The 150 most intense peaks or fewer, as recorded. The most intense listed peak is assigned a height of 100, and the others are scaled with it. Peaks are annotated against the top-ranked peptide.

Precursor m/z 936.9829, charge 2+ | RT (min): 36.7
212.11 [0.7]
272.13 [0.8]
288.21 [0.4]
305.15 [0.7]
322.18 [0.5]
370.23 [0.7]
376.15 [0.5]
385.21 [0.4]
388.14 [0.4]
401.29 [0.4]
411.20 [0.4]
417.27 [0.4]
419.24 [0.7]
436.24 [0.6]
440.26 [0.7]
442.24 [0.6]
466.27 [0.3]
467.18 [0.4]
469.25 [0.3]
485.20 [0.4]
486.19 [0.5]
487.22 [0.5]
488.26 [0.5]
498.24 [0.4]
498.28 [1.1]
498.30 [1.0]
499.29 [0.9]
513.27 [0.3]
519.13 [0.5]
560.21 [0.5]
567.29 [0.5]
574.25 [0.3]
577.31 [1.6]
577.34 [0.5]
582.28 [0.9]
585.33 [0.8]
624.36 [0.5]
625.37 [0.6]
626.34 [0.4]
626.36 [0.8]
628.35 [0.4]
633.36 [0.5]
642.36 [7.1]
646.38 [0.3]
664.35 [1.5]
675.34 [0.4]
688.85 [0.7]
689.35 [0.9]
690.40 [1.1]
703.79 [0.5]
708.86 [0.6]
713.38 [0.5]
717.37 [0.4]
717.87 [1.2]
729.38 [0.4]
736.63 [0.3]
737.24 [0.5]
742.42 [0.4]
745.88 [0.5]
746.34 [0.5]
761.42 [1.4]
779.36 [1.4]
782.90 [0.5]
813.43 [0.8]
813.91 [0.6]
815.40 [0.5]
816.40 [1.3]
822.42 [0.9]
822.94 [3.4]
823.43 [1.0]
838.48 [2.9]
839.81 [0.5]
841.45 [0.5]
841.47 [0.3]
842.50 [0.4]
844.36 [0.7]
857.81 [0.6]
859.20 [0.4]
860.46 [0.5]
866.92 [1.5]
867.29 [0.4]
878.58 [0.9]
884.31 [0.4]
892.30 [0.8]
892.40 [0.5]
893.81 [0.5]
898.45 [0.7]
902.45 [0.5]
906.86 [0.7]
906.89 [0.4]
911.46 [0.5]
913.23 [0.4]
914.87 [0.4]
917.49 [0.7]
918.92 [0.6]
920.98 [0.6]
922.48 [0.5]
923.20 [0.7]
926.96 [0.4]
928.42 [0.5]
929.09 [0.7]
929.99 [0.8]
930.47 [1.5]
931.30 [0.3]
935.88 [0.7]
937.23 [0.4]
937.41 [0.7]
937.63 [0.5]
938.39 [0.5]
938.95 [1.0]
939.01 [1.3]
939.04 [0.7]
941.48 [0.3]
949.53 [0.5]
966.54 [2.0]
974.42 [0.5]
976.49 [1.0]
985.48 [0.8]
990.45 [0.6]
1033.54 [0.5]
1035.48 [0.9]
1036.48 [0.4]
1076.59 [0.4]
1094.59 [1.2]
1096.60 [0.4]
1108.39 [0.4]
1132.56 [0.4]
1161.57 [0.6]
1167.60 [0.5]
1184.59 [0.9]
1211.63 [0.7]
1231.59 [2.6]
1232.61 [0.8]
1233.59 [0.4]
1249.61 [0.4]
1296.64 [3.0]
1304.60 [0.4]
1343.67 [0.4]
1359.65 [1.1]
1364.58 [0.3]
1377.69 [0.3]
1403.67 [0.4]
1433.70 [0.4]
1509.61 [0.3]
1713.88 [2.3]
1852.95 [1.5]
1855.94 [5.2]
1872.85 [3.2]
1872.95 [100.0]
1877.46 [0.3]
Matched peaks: 288.21 y2+ +LR | 642.36 y5+ +PEQ | 838.48 y7+ +PV | 966.54 y8+ +Q | 1094.59 y9+ +Q | 1296.64 y11+ +SD | 1433.70 y12+ +H | 717.37 y12++ | 822.42 y14++ +PL | 440.26 b5+ | 577.31 b6+ +H | 664.35 b7+ +S | 779.36 b8+ +D | 1035.48 b10+ +QQ | 1132.56 b11+ +P | 1231.59 b12+ +V | 624.36 y5-H2O+ | 949.53 y8-NH3+ | 1076.59 y9-H2O+ | 813.43 y14-H2O++ | 813.91 y14-NH3++ | 212.11 b3-H2O+ | 1872.95 prec+ | 1036.48 b10+ isotope
Peptide call: SAAPLHSDQQPVPEQLR, very likely, 90%
PTMs: none
Intensity explained: 60%
Bonds covered: 10 of 16
Protein match: Diacylglycerol kinase zeta (DGKZ, Q13574)
Species: Homo sapiens
Measured neutral mass: 1871.951 Da

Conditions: Source species: Homo sapiens. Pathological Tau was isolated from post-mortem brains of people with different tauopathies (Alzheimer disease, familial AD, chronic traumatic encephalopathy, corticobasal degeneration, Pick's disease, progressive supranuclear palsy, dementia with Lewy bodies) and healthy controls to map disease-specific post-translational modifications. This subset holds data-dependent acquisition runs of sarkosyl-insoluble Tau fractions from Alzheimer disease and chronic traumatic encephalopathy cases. Experimental condition: material: cerebral cortex; clinical group: chronic traumatic encephalopathy; extract: sarkosyl-insoluble fraction. Proteolysis was carried out with trypsin. Note that the instrument was timsTOF Pro.